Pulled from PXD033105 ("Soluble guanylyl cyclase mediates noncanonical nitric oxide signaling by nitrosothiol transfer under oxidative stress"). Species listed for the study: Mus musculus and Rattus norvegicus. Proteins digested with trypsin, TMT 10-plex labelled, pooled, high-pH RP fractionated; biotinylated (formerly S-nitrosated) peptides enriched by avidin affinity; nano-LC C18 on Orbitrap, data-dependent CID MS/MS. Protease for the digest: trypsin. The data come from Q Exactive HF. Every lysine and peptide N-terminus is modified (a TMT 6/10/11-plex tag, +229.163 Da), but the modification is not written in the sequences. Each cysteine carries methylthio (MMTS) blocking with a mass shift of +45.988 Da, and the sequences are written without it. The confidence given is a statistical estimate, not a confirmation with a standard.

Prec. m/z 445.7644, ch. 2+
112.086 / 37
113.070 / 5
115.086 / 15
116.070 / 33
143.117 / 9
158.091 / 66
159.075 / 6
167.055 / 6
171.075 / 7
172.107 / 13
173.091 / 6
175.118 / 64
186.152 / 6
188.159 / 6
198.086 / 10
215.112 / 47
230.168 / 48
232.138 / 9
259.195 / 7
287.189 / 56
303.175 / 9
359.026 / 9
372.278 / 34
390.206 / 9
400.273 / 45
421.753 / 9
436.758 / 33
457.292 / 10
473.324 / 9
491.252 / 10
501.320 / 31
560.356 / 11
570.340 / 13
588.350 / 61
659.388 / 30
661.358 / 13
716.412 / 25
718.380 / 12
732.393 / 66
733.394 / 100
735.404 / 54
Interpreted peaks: 175.118 (y1+ +R) | 232.138 (y2+ +G) | 303.175 (y3+ +A) | 390.206 (y4+ +S) | 491.252 (y5+ +T) | 287.189 (b1+ +G) | 400.273 (b2+ +L) | 501.320 (b3+ +T) | 588.350 (b4+ +S) | 659.388 (b5+ +A) | 716.412 (b6+ +G) | 158.091 (y1-NH3+) | 215.112 (y2-NH3+) | 570.340 (b4-H2O+) | 259.195 (a1+) | 372.278 (a2+) | 473.324 (a3+) | 560.356 (a4+) | 436.758 (precursor-H2O++) | 159.075 (internal-SA) | 112.086 (imm R-NH3) | 230.168 (cleaved tag)
Proposed peptides: {"GLTSAGR": "very strong"}
Modified residues: only the fixed ones
Formula: C34[13C]4H68N11[15N]O12
Calculated monoisotopic mass: 889.5184 Da
Mass error: -4.7 ppm
Explained intensity: 63%
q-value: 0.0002
Stretches of unproven order: none